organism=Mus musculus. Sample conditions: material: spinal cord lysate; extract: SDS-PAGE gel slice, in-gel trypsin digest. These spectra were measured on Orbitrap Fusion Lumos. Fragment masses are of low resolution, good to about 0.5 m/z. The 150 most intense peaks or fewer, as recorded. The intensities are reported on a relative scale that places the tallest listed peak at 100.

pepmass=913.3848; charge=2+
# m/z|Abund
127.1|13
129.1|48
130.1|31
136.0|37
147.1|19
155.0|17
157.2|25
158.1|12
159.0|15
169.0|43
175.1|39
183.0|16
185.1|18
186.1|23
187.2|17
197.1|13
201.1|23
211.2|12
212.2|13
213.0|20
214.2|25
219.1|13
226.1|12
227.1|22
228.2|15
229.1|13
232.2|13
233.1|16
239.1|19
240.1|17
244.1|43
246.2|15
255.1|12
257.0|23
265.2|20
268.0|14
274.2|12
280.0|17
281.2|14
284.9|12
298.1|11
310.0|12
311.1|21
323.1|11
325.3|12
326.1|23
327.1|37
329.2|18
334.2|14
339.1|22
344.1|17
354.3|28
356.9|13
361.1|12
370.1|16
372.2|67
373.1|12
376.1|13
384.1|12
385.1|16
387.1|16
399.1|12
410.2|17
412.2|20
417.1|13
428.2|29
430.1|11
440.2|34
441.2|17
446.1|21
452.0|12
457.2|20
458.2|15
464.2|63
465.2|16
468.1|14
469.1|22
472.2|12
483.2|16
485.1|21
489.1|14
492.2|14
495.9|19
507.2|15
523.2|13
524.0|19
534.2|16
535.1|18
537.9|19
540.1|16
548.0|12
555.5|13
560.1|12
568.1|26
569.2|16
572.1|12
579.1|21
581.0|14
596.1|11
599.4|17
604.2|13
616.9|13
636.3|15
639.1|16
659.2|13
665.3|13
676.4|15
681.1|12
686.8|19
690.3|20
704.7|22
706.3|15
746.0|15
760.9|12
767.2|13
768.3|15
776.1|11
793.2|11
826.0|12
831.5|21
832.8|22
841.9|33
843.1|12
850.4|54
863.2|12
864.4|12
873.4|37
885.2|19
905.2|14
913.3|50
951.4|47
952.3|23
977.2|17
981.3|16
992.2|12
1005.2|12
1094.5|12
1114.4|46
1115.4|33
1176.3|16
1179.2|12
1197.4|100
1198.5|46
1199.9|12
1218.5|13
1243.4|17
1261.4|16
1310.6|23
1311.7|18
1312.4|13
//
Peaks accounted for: 175.1 is y1 +R, 361.1 is y2 +W, 464.2 is y3 +C, 579.1 is y4 +D, 793.2 is y6 +TL, 850.4 is y7 +G, 951.4 is y8 +T, 186.1 is b2 +KG, 257.0 is b3 +A, 372.2 is b4 +D, 446.1 is y3-H2O, 169.0 is b2-NH3, 239.1 is b3-H2O, 468.1 is b5-NH3, 457.2 is a5, 344.1 is a4 or y2-NH3, 159.0 is immonium W, 373.1 is b4 isotope, 465.2 is y3 isotope, 952.3 is y8 isotope
Potential peptides:
* KGADIM[Oxidation]Y[Phospho]TGTLDCWR [65%]
* KGADIM[Oxidation]YT[Phospho]GTLDCWR [30%]
Precursor neutral mass: 1824.755 Da